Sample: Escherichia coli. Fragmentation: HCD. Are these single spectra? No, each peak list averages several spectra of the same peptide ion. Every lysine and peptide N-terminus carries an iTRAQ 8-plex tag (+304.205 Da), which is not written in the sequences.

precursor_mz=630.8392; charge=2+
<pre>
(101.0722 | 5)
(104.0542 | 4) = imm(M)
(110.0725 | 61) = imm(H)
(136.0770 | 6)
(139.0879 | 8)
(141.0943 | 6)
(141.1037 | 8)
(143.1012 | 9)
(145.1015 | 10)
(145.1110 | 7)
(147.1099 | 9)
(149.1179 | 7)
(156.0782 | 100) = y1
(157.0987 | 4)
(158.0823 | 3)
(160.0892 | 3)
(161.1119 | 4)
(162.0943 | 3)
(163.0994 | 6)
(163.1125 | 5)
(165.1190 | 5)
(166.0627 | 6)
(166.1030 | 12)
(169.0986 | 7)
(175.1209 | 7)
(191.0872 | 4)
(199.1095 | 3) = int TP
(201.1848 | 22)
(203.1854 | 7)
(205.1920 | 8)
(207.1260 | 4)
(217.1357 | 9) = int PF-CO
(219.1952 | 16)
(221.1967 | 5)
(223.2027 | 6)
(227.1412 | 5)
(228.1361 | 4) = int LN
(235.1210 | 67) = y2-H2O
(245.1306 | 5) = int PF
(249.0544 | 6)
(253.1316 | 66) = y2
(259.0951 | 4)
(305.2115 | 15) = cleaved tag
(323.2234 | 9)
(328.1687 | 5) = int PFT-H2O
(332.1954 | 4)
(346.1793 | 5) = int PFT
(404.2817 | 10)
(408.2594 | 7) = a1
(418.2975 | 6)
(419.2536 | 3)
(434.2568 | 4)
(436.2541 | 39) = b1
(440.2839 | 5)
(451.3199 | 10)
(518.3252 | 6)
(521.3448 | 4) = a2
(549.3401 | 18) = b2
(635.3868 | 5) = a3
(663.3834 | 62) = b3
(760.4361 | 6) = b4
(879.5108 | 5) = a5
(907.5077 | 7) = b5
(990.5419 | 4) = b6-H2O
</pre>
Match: MLNPFTPH
Posterior probability: 99%
Alternative assignments: none close
Mods: only the fixed ones | Calculated mass: 1259.6639 Da | Intensity explained: 64% | Taxon: Escherichia coli | Order taken from the database: none